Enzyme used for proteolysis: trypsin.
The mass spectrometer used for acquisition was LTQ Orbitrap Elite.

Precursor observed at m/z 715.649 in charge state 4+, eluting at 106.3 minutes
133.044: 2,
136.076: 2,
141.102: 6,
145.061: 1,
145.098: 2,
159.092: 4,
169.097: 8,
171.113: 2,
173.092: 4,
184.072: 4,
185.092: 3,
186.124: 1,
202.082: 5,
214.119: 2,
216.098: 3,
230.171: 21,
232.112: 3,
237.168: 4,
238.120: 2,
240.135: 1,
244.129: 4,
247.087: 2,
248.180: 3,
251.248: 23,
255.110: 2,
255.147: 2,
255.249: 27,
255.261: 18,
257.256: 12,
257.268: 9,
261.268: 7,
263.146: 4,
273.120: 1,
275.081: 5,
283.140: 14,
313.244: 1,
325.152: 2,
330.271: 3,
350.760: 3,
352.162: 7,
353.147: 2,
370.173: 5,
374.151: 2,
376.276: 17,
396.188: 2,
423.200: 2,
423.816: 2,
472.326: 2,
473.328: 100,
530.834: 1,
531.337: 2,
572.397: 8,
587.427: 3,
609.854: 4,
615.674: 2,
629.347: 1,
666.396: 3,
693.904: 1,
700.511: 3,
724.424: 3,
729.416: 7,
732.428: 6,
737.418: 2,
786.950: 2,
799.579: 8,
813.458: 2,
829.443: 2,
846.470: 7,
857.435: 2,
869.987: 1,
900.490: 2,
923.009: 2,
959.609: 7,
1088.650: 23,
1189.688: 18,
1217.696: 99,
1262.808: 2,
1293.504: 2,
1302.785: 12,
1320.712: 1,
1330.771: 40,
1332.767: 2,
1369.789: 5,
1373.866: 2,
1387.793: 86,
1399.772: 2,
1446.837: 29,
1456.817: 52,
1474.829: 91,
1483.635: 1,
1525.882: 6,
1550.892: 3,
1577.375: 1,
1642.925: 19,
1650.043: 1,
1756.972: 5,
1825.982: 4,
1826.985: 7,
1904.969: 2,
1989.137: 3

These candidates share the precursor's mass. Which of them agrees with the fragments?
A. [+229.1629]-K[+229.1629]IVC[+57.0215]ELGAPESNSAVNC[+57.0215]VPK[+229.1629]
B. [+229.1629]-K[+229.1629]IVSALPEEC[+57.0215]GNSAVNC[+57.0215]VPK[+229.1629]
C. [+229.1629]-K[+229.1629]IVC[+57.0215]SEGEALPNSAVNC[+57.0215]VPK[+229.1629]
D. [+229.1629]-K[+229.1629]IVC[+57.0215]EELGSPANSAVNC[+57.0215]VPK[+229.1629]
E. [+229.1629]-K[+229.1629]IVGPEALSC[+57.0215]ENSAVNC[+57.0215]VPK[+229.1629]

Select D ([+229.1629]-K[+229.1629]IVC[+57.0215]EELGSPANSAVNC[+57.0215]VPK[+229.1629]). The matched b and y ions number 14 for A, 12 for B, 13 for C, 18 for D and 12 for E.

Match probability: 0.99
Matched peaks:
imm(C(cam))	133.044
PA-28 internal	141.102
GS internal	145.061
PA internal	169.097
LG internal	171.113
NS-18 internal	184.072
SP internal	185.092
VN-28 internal	186.124
NS internal	202.082
VN internal	214.119
intact tag	230.171
y2^2	237.168
NC[+57.0215]-28 internal	247.087
ANS-18 internal	255.110
ANS internal	273.120
NC[+57.0215] internal	275.081
PAN internal	283.140
b2^2	350.760
SPAN internal	370.173
VNC[+57.0215] internal	374.151
y1	376.276
y2	473.328
y3	572.397
b1	587.427
b2	700.511
y4	732.428
b3	799.579
b11-17^2	813.458
y5-17	829.443
y5	846.470
b12-18^2	869.987
b4	959.609
b5	1088.650
b6	1217.696
a7	1302.785
b7	1330.771
b8-18	1369.789
b8	1387.793
a9	1446.837
b9-18	1456.817
b9	1474.829
b11	1642.925
b12	1756.972
b13-18	1825.982
b13-17	1826.985